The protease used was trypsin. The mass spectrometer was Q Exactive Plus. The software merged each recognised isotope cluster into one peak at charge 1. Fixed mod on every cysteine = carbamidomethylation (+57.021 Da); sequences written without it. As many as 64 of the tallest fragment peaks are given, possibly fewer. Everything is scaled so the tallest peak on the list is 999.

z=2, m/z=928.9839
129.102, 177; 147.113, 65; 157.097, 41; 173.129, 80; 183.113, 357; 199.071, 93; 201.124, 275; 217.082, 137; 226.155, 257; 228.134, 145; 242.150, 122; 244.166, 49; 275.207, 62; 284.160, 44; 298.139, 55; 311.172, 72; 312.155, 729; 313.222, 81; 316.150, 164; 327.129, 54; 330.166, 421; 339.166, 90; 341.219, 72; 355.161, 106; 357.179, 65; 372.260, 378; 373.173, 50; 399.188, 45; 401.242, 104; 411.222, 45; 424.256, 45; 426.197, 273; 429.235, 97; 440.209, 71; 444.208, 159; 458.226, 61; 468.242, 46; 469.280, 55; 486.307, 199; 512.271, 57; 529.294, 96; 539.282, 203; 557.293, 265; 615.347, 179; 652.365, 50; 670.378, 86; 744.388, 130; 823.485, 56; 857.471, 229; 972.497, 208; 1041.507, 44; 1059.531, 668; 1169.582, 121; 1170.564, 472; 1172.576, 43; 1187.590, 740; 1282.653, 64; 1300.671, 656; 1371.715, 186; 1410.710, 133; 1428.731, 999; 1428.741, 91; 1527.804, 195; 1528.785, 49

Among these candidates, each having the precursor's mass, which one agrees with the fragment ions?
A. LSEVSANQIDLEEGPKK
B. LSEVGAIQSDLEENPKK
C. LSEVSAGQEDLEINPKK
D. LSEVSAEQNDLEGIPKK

Chosen: B (LSEVGAIQSDLEENPKK). b and y ions matched to peaks: 8 for A, 19 for B, 9 for C and 8 for D.

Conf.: almost certain
Annotated peaks:
1428.731  y13
1187.590  y10
312.155  b3-18
1059.531  y9
1300.671  y11
1170.564  y10-17
330.166  b3
372.260  y3
183.113  b2-18
201.124  b2
557.293  b6
226.155  internal-PK
857.471  y7
972.497  y8
539.282  b6-18
486.307  y4
1527.804  y14
1371.715  y12
615.347  y5
129.102  y1-18
316.150  internal-SEV
444.208  internal-IQSD
228.134  internal-VGA
217.082  internal-SE
1410.710  y13-18
744.388  y6
242.150  internal-IQ
1169.582  y10-18
401.242  a4
429.235  b4
529.294  a6
199.071  internal-SE-18
670.378  b7
173.129  a2
341.219  internal-VGAI
357.179  internal-EVGA
147.113  y1
1282.653  y11-18
275.207  y2
469.280  y4-17
298.139  internal-SEV-18
652.365  b7-18
373.173  internal-SEVG
468.242  b5-18
411.222  b4-18
157.097  internal-VG